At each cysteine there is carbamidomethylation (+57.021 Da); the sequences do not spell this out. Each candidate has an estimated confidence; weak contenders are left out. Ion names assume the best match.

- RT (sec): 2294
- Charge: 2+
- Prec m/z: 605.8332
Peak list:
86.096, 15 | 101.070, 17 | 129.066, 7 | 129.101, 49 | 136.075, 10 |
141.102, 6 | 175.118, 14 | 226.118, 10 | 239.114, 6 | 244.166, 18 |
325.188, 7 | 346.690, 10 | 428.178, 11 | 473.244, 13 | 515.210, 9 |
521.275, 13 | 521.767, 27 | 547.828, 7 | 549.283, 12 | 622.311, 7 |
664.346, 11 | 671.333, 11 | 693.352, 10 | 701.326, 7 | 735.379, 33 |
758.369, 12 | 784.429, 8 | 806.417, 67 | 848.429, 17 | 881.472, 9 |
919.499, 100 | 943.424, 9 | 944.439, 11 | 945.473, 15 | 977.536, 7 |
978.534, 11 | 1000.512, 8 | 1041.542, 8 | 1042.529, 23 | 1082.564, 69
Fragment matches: y1 = 175.118, y5 = 664.346, y6 = 735.379, y7 = 806.417, y8 = 919.499, y9 = 1082.564, imm(L/I) = 86.096, imm(Y) = 136.075
Assignment: KYLAANFVER
Certainty: confident, 99%
Elemental formula: C56H87N15O15
Monoisotopic mass: 1209.6506 Da
Share of listed intensity explained: 45%
Backbone bonds with an ion: 6 of 9
Protein match: DEAD/DEAH box helicase domain-containing protein (TGME49_294350, A0A125YTI6)
Species: Toxoplasma gondii
Measured neutral mass: 1209.652 Da
Residues whose order the peaks leave open: N6-E9

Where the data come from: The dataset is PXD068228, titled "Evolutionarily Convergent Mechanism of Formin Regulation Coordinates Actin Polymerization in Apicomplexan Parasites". The biological source of the sample is Toxoplasma gondii ME49. Experimental condition: strain: ME49; extract: in-gel tryptic digest. Cleavage enzyme: trypsin. Acquisition was done on Orbitrap Eclipse.